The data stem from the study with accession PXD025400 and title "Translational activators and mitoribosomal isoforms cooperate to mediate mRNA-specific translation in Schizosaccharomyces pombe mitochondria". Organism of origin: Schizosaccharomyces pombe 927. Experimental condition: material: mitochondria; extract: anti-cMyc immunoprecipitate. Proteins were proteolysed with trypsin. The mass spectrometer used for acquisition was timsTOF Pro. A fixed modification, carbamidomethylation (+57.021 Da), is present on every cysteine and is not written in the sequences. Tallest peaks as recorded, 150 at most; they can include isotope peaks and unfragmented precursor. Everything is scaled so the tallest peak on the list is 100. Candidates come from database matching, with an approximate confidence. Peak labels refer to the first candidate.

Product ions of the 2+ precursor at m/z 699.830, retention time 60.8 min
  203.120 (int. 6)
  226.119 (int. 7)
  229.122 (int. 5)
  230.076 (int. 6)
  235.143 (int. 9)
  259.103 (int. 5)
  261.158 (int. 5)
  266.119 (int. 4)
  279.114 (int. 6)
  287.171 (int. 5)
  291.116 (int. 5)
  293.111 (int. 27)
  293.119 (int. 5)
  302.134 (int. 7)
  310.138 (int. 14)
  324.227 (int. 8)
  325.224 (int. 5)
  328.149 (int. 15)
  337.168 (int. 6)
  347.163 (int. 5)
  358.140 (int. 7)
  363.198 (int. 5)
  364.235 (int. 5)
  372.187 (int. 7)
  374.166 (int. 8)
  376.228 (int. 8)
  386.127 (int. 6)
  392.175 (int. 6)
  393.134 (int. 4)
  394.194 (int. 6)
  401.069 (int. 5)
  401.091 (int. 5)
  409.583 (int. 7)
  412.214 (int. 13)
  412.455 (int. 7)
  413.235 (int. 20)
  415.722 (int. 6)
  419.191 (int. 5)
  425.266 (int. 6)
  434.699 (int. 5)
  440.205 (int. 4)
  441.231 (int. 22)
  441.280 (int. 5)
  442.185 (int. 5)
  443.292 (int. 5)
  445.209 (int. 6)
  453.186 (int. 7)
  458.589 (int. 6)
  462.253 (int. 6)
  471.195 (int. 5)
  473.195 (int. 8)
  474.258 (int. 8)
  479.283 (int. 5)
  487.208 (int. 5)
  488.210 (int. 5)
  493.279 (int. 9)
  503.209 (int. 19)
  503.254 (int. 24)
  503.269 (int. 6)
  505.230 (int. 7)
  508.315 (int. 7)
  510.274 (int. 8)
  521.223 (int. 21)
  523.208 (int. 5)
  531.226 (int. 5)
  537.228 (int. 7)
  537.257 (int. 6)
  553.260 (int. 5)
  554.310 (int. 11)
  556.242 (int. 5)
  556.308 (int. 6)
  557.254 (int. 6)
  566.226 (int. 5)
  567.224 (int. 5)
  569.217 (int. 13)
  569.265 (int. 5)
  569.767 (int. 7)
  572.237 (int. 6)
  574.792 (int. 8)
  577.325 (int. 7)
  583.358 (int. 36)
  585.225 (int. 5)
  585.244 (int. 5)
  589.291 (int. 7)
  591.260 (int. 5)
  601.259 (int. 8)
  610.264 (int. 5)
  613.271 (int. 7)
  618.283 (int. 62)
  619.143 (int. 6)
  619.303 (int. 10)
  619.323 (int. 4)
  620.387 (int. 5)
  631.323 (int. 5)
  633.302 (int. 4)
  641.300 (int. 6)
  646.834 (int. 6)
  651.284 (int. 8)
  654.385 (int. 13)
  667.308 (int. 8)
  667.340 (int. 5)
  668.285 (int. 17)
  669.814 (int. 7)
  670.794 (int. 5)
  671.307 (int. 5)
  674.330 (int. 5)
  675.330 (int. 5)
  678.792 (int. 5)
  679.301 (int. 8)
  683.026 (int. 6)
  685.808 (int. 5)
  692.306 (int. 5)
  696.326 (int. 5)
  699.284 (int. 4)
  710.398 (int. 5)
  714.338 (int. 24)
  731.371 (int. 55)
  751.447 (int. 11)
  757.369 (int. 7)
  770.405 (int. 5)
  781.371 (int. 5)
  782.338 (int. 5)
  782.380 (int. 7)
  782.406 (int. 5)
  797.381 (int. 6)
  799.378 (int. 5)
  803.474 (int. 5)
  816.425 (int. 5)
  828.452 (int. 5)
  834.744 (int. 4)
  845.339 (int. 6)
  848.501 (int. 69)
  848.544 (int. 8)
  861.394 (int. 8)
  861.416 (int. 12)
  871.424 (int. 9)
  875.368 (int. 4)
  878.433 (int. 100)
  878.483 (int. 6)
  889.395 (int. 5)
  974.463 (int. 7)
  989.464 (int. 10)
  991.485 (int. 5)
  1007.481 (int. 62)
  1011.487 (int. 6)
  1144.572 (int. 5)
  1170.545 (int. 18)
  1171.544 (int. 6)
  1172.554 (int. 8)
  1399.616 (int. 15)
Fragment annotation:
  878.433 y(7)+
  1007.481 y(8)+
  618.283 y(5)+
  731.371 y(6)+
  714.338 y(6)-NH3+
  503.254 y(4)+
  521.223 b(4)+
  503.209 b(4)-H2O+
  1170.545 y(9)+
  668.285 b(5)+
  861.416 y(7)-NH3+
  989.464 y(8)-H2O+
  1172.554 y(9)+ iso2
  374.166 b(3)-H2O+
  601.259 y(5)-NH3+
  505.230 internal-EFLD
  372.187 y(3)-NH3+
  1171.544 y(9)+ iso1
  392.175 b(3)+
  553.260 internal-YEFL
  229.122 b(2)+
  781.371 b(6)+
  261.158 y(2)+
Top candidate: EVYEFLDNQNK (confidence 99%)
Modified residues: none
Backbone bonds with an ion: 7 of 10
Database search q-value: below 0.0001
From protein: Glycerol-3-phosphate dehydrogenase [NAD(+)] 2 (gpd2, Q09845)
Taxon: Schizosaccharomyces pombe
Observed mass: 1397.645 Da
Order not fixed by the main ion series: E1-V2, N8-Q9, N10-K11